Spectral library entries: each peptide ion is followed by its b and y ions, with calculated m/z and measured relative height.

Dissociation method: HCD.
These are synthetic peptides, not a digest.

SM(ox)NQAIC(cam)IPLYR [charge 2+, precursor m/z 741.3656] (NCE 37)
(175.12,29) y1;(235.07,44) b2;(338.18,11) y2;(349.12,14) b3;(451.27,4) y3;(477.18,11) b4;(548.21,8) b5;(548.32,100) y4;
(661.40,20) y5;(821.43,81) y6;(934.52,61) y7;(1005.55,60) y8;(1133.61,15) y9;(1247.66,25) y10

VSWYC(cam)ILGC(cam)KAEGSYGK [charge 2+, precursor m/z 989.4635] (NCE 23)
(147.11,9) y1;(187.11,9) b2;(204.13,30) y2;(367.20,15) y3;(373.19,18) b3;(511.25,30) y5;(640.29,14) y6;(711.33,23) y7;
(721.84,21) y13++;(803.37,39) y14++;(809.37,23) b6;(839.43,17) y8;(896.41,71) y15++;(922.45,27) b7;(939.93,38) y16++;(999.46,18) y9;
(1056.48,100) y10;(1169.56,73) y11;(1282.65,35) y12;(1338.63,17) b11;(1442.68,35) y13;(1467.68,23) b12;(1605.74,17) y14

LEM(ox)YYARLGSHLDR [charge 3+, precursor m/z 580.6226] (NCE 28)
(175.12,12) y1;(243.13,30) b2;(270.65,2) y4++;(290.15,2) y2;(314.16,1) y5++;(390.17,7) b3;(403.23,3) y3;(472.22,2) b7++;
(477.27,2) y8++;(512.79,12) y9++;(540.29,1) y4;(594.32,27) y10++;(627.32,2) y5;(669.32,1) b11++;(675.85,58) y11++;(684.34,5) y6;
(716.30,1) b5;(749.37,100) y12++;(783.37,4) b13++;(813.89,42) y13++

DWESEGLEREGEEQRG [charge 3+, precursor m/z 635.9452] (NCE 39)
(232.14,8) y2;(302.11,44) b2;(360.20,51) y3;(480.73,26) y8++;(489.24,13) y4;(545.25,9) y9++;(601.79,10) y10++;(630.30,56) y11++;
(675.31,25) y6;(694.82,16) y12++;(738.34,100) y13++;(802.86,86) y14++;(804.35,23) y7

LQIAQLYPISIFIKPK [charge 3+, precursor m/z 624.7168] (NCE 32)
(147.11,7) y1;(242.15,87) b2;(244.17,29) y2;(355.23,18) b3;(372.26,21) y3;(416.77,2) y7++;(426.27,20) b4;(485.34,12) y4;
(521.84,31) y9++;(554.33,21) b5;(603.37,13) y10++;(632.41,31) y5;(659.91,2) y11++;(667.41,27) b6;(723.94,3) y12++;(745.50,11) y6;
(759.46,6) y13++;(816.00,5) y14++;(830.48,16) b7;(832.53,51) y7;(945.61,13) y8;(1042.67,100) y9;(1205.73,23) y10;(1318.81,8) y11

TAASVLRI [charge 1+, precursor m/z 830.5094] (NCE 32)
(173.09,33) b2;(244.13,43) b3;(288.20,18) y2;(331.16,69) b4;(401.29,18) y3;(430.23,34) b5;(543.31,18) b6;(587.39,11) y5;
(699.41,100) b7

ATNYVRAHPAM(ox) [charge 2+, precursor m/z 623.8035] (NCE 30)
(166.05,12) y1;(173.09,5) b2;(237.09,11) y2;(334.14,92) y3;(450.20,5) b4;(457.24,14) b8++;(505.76,14) b9++;(537.76,11) y9++;
(541.28,42) b10++;(588.28,6) y10++;(698.34,6) y6;(776.40,5) b7;(797.41,4) y7;(913.46,100) b8;(960.47,5) y8

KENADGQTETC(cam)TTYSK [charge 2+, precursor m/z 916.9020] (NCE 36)
(147.11,30) y1;(234.14,100) y2;(258.14,16) b2;(397.21,61) y3;(443.22,9) b4;(498.26,45) y4;(558.25,36) b5;(599.30,16) y5;
(743.33,29) b7;(759.33,32) y6;(860.38,54) y7;(973.42,11) b9;(989.42,29) y8;(1074.47,12) b10;(1090.47,26) y9;(1275.55,30) y11;
(1390.58,10) y12

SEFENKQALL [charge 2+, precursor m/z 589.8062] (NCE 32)
(132.10,40) y1;(217.08,100) b2;(245.19,34) y2;(364.15,16) b3;(432.20,9) b7++;(444.28,4) y4;(467.72,9) b8++;(481.77,2) y8++;
(493.19,8) b4;(572.38,10) y5;(607.24,9) b5;(686.42,19) y6;(735.33,16) b6;(815.46,17) y7;(863.39,36) b7;(934.43,83) b8;
(962.53,22) y8;(1047.51,10) b9